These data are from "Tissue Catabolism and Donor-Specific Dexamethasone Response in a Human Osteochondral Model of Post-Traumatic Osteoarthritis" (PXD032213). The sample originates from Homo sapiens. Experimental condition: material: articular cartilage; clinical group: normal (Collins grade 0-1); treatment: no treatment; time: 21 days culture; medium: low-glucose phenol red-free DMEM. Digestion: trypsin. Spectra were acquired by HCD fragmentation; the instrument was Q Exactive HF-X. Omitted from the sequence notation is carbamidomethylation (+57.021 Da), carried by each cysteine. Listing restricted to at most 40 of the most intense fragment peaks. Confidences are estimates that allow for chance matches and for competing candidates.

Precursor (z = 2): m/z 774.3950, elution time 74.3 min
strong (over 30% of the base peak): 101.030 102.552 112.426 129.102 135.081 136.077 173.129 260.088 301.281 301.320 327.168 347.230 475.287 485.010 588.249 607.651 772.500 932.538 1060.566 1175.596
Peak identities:
347.230: y3 +SIK
475.287: y4 +Q
772.500: y7 +ALI
932.538: y8 +C
1060.566: y9 +Q
1175.596: y10 +D
260.088: b3 +GDS
129.102: y1-H2O
Peptide matches:
1. GDSIDQCALIQSIK	99%
Modified residues: only the fixed ones | Precursor error: +6.0 ppm | Share of listed intensity explained: 42% | Organism: Homo sapiens